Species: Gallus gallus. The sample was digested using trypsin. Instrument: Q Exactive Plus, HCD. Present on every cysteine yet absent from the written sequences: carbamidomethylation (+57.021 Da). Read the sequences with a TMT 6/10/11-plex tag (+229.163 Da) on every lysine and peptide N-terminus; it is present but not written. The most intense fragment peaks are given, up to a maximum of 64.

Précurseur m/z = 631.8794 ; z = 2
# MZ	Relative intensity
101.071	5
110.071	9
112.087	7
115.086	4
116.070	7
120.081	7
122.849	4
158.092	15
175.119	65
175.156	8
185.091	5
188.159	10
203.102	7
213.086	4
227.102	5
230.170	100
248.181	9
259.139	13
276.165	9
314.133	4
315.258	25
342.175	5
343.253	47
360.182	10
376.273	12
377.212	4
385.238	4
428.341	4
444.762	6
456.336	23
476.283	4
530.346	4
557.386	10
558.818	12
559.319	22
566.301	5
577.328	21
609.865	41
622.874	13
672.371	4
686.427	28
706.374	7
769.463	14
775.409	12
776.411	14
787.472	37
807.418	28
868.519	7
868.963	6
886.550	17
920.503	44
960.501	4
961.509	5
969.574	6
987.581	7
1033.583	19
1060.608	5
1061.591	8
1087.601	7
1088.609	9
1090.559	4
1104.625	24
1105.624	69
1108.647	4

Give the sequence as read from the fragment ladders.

Neutral mass 1261.744 Da (precursor m/z 631.8794, 2+).

Beginning at water plus a proton (19.018), read the y ions from the C-terminus:
y1 175.119: +156.101 = R
y2 276.165: +101.046 = T
y3 377.212: +101.047 = T
y4 476.283: +99.071 = V
y5 577.328: +101.045 = T
y6 706.374: +129.046 = E
y7 807.418: +101.044 = T
y8 920.503: +113.085 = L/I
Subtracting the last y ion from MH+: 342.25 = L/I with the terminal +229.16

The b ladder begins at 1.007 (a proton) and is read from the N-terminus:
b1 343.253: +342.246 = L/I with the terminal +229.16
b2 456.336: +113.083 = L/I
b3 557.386: +101.050 = T
b4 686.427: +129.041 = E
b5 787.472: +101.045 = T
b6 886.550: +99.078 = V
b7 987.581: +101.031 = T
Last b ion to whole peptide (MH+, less water): 257.16 = maybe R + T; order not shown

Result: LITETVTTR, 1261.744 Da (calculated). The steps do not tell L from I, so the letters chosen there are not shown by the ladders.

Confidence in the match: 0.99
Annotated peaks: 175.119: y1+; 276.165: y2+; 377.212: y3+; 476.283: y4+; 577.328: y5+; 706.374: y6+; 807.418: y7+; 920.503: y8+; 343.253: b1+; 456.336: b2+; 557.386: b3+; 686.427: b4+; 787.472: b5+; 886.550: b6+; 987.581: b7+; 158.092: y1-NH3+; 259.139: y2-NH3+; 360.182: y3-NH3+; 559.319: y5-H2O+; 769.463: b5-H2O+; 969.574: b7-H2O+; 315.258: a1+; 428.341: a2+; 622.874: prec-H2O++; 185.091: internal-TT-H2O; 203.102: internal-TT; 112.087: imm. R-NH3; 230.170: tag ion